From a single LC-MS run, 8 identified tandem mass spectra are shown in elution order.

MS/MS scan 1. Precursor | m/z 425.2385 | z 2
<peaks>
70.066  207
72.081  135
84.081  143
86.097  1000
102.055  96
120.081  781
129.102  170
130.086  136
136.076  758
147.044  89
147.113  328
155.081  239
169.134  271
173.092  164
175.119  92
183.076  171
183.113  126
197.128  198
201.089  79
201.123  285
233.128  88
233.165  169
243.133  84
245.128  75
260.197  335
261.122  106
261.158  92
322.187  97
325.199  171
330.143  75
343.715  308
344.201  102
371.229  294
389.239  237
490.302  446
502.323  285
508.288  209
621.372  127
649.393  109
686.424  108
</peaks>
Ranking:
- EAFLELK (near certain, 99%)
Modifications: none | Molecular formula: C40H64N8O12 | Bond coverage: 5 of 6 | Order taken from the database: E1-A2
Fragment matches: [(84.081, "imm K-NH3"), (86.097, "imm L/I"), (102.055, "a1+"), (120.081, "imm F"), (129.102, "y1-H2O+"), (130.086, "y1-NH3+"), (147.113, "y1+"), (173.092, "a2+"), (183.076, "b2-H2O+"), (201.089, "b2+"), (233.165, "internal FL-CO"), (243.133, "internal LE"), (260.197, "y2+"), (261.158, "internal FL"), (325.199, "y5++"), (330.143, "b3-H2O+"), (371.229, "y3-H2O+"), (389.239, "y3+"), (502.323, "y4+"), (649.393, "y5+")]

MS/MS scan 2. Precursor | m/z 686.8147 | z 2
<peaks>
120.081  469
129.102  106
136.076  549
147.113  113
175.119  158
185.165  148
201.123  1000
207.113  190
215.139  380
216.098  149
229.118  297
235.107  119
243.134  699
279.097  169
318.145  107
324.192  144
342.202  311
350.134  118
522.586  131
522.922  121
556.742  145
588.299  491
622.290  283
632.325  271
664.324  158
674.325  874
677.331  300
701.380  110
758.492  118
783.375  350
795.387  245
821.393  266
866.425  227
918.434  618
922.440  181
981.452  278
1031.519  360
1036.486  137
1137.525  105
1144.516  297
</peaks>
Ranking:
- DIYDAYGEEGLK (near certain, 99%)
Modifications: none | Molecular formula: C61H89N13O23 | Bond coverage: 6 of 11 | Order taken from the database: D1-I2, G7-L11
Fragment matches: [(129.102, "y1-H2O+"), (136.076, "imm Y"), (147.113, "y1+"), (201.123, "a2+"), (229.118, "b2+"), (350.134, "internal YDA"), (632.325, "y6+"), (795.387, "y7+"), (866.425, "y8+"), (981.452, "y9+"), (1144.516, "y10+")]
Probable second peptide in the scan: FSTNTFPSWER (2+), giving y1+ 175.119, b2+ 235.107, y5+ 674.325, y6+ 821.393, y7+ 922.440, y8+ 1036.486, y9+ 1137.525

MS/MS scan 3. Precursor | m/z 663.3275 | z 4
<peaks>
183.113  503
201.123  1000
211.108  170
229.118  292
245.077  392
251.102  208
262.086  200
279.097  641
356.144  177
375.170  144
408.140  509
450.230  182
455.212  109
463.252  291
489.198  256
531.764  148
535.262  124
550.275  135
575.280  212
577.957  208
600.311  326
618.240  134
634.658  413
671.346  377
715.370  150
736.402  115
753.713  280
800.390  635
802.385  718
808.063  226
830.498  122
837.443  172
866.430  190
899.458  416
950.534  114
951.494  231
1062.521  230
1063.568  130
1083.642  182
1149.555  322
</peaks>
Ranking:
- EVYDEIGIKPEEVSYVEAHGTGTK (near certain, 99%)
Modifications: none | Molecular formula: C117H180N28O42 | Bond coverage: 13 of 23 | Order taken from the database: E1-V2, E5-I6, G7-I8, P10-V13, G20-K24
Fragment matches: [(201.123, "a2+"), (211.108, "b2-H2O+"), (229.118, "b2+"), (245.077, "internal DE"), (251.102, "internal SY"), (279.097, "internal YD"), (356.144, "internal PEE"), (408.140, "internal YDE"), (450.230, "y9++"), (455.212, "internal PEEV"), (463.252, "y5+"), (489.198, "b4-H2O+"), (531.764, "y10++"), (535.262, "y15+++"), (575.280, "y11++"), (577.957, "y16+++"), (600.311, "y6+"), (618.240, "b5-H2O+"), (634.658, "y18+++"), (671.346, "y7+"), (715.370, "y20+++"), (753.713, "y21+++"), (800.390, "y8+"), (802.385, "y15++"), (808.063, "y22+++"), (866.430, "y16++"), (899.458, "y9+"), (1062.521, "y10+"), (1149.555, "y11+")]

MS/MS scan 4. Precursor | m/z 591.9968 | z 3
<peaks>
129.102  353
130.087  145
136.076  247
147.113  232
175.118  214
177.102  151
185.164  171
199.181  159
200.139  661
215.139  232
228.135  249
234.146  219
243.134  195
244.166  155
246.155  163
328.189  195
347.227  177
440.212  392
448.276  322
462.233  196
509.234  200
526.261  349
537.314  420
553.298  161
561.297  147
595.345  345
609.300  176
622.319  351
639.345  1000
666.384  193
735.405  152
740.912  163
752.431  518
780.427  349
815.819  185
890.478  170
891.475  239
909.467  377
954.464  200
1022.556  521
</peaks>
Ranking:
- KAPDNLILENAFTLSK (near certain, 99%)
Modifications: none | Molecular formula: C80H132N20O25 | Bond coverage: 12 of 15 | Order taken from the database: K1-A2, P3-N5
Fragment matches: [(129.102, "y1-H2O+"), (130.087, "y1-NH3+"), (147.113, "y1+"), (200.139, "b2+"), (215.139, "internal TL"), (228.135, "internal NL"), (234.146, "y2+"), (243.134, "internal LE"), (347.227, "y3+"), (440.212, "internal PDNL"), (448.276, "y4+"), (509.234, "b5-NH3+"), (526.261, "b5+"), (553.298, "internal PDNLI"), (595.345, "y5+"), (622.319, "b6-NH3+"), (639.345, "b6+"), (666.384, "y6+"), (735.405, "b7-NH3+"), (752.431, "b7+"), (780.427, "y7+"), (909.467, "y8+"), (1022.556, "y9+")]

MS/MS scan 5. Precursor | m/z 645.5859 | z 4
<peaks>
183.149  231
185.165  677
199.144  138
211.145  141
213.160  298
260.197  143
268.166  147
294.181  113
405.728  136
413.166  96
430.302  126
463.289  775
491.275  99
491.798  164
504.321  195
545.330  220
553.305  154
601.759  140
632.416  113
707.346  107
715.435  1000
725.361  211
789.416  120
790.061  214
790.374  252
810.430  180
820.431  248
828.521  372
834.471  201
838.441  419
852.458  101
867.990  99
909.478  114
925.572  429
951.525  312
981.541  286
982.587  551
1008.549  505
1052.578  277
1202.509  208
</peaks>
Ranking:
- IVVFEHYNPGEEIAFSDKPIFK (very likely, 90%)
Modifications: none | Molecular formula: C123H179N27O34 | Bond coverage: 8 of 21 | Order taken from the database: I1-V2, V3-N8, P9-I13, S16-D17, P19-I20, F21-K22
Fragment matches: [(185.165, "a2+"), (213.160, "b2+"), (294.181, "y2+"), (413.166, "internal PGEE"), (491.275, "y8++"), (504.321, "y4+"), (632.416, "y5+"), (789.416, "y14++"), (834.471, "y7+"), (981.541, "y8+"), (1052.578, "y9+")]
Probable second peptide in the scan: VVSQHSSLLGPLAVDAVLK (3+), giving b2+ 199.144, y2+ 260.197, y4+ 430.302, y5+ 545.330, y7+ 715.435, b7+ 725.361, y8+ 828.521, b8+ 838.441, y9+ 925.572, b9+ 951.525, y10+ 982.587, b10+ 1008.549

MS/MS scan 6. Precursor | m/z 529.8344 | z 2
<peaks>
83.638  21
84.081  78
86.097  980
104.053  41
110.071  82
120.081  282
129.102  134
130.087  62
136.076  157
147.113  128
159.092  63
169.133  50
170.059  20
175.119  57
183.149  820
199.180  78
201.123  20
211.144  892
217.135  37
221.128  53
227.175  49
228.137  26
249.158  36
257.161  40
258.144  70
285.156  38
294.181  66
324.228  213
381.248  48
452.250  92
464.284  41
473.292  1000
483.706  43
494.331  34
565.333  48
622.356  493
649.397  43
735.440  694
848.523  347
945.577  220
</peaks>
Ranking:
- IPLIGLGTFK (near certain, 99%)
Modifications: none | Molecular formula: C52H87N11O12 | Bond coverage: 8 of 9 | Order taken from the database: G7-T8
Fragment matches: [(84.081, "imm K-NH3"), (86.097, "imm L/I"), (120.081, "imm F"), (129.102, "y1-H2O+"), (130.087, "y1-NH3+"), (147.113, "y1+"), (183.149, "a2+"), (199.180, "internal LI-CO"), (211.144, "b2+"), (227.175, "internal LI"), (294.181, "y2+"), (324.228, "b3+"), (381.248, "internal PLIG"), (452.250, "y4+"), (464.284, "y9-H2O++"), (473.292, "y9++"), (494.331, "b5+"), (565.333, "y5+"), (622.356, "y6+"), (735.440, "y7+"), (848.523, "y8+"), (945.577, "y9+")]

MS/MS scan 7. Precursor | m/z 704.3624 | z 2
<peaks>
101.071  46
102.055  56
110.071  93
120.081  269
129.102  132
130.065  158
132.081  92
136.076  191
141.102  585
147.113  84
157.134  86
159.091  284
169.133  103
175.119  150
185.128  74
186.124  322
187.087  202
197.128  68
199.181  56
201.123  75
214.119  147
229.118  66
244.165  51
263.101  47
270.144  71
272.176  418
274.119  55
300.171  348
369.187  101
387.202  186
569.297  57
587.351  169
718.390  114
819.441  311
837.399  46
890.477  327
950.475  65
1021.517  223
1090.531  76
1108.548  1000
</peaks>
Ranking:
- LWSMATMGELLR (near certain, 99%)
Modifications: none | Molecular formula: C62H102N16O17S2 | Bond coverage: 7 of 11 | Order taken from the database: L1-W2, G8-L11
Fragment matches: [(102.055, "imm E"), (159.091, "imm W"), (175.119, "y1+"), (272.176, "a2+"), (274.119, "internal WS"), (300.171, "b2+"), (387.202, "b3+"), (587.351, "y5+"), (718.390, "y6+"), (819.441, "y7+"), (890.477, "y8+"), (1021.517, "y9+"), (1090.531, "y10-H2O+"), (1108.548, "y10+")]

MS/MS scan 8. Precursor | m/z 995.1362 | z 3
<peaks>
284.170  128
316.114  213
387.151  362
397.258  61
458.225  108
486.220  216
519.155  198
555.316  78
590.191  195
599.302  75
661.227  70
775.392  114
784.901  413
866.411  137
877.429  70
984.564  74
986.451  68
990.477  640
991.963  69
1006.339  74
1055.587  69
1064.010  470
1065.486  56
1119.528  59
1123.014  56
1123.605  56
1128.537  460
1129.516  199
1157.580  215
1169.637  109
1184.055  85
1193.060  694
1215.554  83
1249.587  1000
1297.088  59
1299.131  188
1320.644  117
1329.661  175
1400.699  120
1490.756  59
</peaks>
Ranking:
- GEEAVLEEFPEATIFRPSDVYGQEDR (very likely, 90%)
Modifications: none | Molecular formula: C131H195N33O47 | Bond coverage: 8 of 25 | Order taken from the database: G1-E3, P10-E11, A12-R26
Fragment matches: [(316.114, "b3+"), (387.151, "b4+"), (458.225, "a5+"), (486.220, "b5+"), (599.302, "b6+"), (877.429, "y15++"), (986.451, "b9-H2O+"), (990.477, "y17++"), (1064.010, "y18++"), (1119.528, "y19-H2O++"), (1128.537, "y19++"), (1184.055, "y20-H2O++"), (1193.060, "y20++"), (1249.587, "y21++"), (1299.131, "y22++")]
Probable second peptide in the scan: AIAELGIYPAVDPLDSTSR (2+), giving b6+ 555.316, y7+ 775.392, y11+ 1157.580, y12+ 1320.644, y14+ 1490.756

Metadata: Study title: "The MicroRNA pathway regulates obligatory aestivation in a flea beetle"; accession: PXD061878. The sample was obtained from Psylliodes chrysocephalus. Recorded for this sample: material: whole body, adult females (pool of 4). Cleavage enzyme: trypsin. Instrument = Q Exactive; fragmentation = HCD.